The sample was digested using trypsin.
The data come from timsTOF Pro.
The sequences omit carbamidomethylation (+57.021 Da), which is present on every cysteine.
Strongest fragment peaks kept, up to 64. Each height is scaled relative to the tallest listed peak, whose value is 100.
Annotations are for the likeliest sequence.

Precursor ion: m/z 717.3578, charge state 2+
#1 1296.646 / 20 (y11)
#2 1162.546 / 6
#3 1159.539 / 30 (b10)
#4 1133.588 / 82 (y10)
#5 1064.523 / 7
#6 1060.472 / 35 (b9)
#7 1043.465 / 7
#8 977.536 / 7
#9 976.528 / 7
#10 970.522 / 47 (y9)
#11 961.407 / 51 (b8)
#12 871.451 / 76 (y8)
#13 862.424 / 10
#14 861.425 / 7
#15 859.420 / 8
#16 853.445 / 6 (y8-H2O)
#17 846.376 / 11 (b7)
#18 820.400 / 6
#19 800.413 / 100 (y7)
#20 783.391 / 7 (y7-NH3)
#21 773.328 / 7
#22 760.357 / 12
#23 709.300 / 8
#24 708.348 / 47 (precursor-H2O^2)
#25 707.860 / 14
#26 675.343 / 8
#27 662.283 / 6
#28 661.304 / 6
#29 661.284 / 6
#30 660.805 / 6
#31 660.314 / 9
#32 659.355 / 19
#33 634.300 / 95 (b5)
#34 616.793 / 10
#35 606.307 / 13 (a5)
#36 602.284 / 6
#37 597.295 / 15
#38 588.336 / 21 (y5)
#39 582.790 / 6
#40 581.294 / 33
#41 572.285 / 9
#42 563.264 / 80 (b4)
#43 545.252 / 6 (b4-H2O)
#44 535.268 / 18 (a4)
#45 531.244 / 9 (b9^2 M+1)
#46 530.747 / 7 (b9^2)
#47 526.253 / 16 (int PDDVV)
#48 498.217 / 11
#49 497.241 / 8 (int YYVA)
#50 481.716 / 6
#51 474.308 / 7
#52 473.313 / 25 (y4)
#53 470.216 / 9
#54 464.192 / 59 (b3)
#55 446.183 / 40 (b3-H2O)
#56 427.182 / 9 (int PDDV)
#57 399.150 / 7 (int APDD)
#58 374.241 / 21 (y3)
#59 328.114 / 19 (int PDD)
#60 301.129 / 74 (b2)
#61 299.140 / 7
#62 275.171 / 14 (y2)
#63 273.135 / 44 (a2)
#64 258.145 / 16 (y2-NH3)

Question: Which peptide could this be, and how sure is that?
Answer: HYYVAPDDVVQK 99%